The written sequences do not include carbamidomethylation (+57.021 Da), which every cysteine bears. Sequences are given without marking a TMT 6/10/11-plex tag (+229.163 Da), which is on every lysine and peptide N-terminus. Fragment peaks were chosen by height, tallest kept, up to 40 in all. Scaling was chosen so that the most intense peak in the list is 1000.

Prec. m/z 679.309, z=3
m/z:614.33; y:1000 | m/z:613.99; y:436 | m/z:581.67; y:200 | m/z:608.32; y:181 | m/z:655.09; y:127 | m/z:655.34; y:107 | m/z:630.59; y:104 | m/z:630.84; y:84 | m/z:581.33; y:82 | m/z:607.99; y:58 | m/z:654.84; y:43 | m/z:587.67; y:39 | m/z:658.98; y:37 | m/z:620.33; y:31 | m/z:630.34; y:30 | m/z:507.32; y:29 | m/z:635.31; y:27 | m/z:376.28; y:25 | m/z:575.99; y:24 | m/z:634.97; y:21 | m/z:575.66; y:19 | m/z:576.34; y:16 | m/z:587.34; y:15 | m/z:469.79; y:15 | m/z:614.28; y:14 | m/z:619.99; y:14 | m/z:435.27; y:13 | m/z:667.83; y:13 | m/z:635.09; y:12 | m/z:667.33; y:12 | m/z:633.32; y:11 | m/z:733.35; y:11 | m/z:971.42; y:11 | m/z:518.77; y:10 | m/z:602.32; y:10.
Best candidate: TLSRS[Phospho]LS[Phospho]NNS[Phospho]MK 0.30; TLS[Phospho]RSLS[Phospho]NNS[Phospho]MK 0.30; T[Phospho]LSRSLS[Phospho]NNS[Phospho]MK 0.25
Assigned peaks (top candidate): 376.28 y1 +K; 507.32 y2 +M; 576.34 y3-H3PO4; 971.42 y6-H3PO4; 435.27 b6-H3PO4++; 518.77 b7-H3PO4++

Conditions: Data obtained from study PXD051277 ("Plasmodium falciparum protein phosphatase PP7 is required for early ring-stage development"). Species of origin: Plasmodium falciparum 3D7. Experimental condition: strain: 3D7 DiCre PP7-HA:loxP; material: schizonts (saponin-lysed parasite pellet); medium: RPMI 1640 with Albumax II in human erythrocytes; extract: SMOAC phosphopeptide enrichment, basic reversed-phase fractionation; tmt channels: vehicle (DMSO) vs rapamycin-induced PP7 disruption, 5 each; fraction: fraction 4. Digestion: trypsin. Measured on Orbitrap Eclipse (CID).